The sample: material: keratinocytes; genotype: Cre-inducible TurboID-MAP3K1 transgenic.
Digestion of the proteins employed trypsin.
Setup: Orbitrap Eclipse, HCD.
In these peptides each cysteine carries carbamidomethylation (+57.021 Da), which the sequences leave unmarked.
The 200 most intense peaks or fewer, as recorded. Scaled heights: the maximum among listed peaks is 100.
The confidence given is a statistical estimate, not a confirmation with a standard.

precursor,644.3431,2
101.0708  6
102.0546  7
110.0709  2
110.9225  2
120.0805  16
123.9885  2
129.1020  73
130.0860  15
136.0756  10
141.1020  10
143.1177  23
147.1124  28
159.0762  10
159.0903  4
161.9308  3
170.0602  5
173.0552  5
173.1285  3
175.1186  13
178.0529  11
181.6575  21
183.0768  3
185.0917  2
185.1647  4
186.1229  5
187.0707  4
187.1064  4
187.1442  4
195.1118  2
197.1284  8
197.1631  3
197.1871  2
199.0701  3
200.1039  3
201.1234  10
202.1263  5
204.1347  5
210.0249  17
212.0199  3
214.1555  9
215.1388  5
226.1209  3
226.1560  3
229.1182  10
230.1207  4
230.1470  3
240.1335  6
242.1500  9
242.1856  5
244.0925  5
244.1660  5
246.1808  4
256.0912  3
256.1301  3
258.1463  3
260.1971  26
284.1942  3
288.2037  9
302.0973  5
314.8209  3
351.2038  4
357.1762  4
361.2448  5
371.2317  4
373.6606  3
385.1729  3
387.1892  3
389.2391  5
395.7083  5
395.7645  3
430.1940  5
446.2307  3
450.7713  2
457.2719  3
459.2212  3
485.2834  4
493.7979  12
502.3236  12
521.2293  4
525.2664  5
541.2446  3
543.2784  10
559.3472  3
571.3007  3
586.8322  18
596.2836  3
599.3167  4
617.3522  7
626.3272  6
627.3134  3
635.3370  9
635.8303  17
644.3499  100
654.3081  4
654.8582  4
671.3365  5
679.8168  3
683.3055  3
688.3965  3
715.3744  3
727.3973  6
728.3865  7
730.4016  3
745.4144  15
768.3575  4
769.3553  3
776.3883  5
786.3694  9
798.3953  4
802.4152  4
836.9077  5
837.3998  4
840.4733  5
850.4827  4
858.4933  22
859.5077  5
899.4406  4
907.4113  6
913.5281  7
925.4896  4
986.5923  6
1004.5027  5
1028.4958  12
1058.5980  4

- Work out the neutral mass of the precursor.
  Result 1286.672 Da; calc: (m/z − 1.00728) × 2.

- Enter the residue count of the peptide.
  It contains 11 residues.

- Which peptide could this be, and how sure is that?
  #1 N(deam)GEKLQDLELK [99%]

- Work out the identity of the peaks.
  147.1124 (y1 +K) | 260.1971 (y2 +L) | 389.2391 (y3 +E) | 502.3236 (y4 +L) | 617.3522 (y5 +D) | 745.4144 (y6 +Q) | 858.4933 (y7 +L) | 986.5923 (y8 +K) | 493.7979 (y8++) | 586.8322 (y10++ +GE) | 173.0552 (b2 +N(deam)G) | 302.0973 (b3 +E) | 430.1940 (b4 +K) | 543.2784 (b5 +L) | 671.3365 (b6 +Q) | 786.3694 (b7 +D) | 899.4406 (b8 +L) | 1028.4958 (b9 +E) | 571.3007 (b10++ +L) | 129.1020 (y1-H2O) | 130.0860 (y1-NH3) | 242.1856 (y2-H2O) | 371.2317 (y3-H2O) | 727.3973 (y6-H2O) | 728.3865 (y6-NH3) | 840.4733 (y7-H2O) | 485.2834 (y8-NH3++) | 525.2664 (b5-H2O) | 654.3081 (b6-NH3) | 768.3575 (b7-H2O) | 385.1729 (b7-NH3++) | 635.3370 (precursor-H2O++) | 635.8303 (precursor-NH3++) | 357.1762 (internal LQD) | 101.0708 (imm. Q) | 102.0546 (imm. E) | 769.3553 (b7-H2O isotope)

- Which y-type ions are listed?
  y1, y2, y3, y4, y5, y6, y7, y8 and y10.

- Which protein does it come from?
  Vigilin (Hdlbp, Q8VDJ3), residues 169 to 179.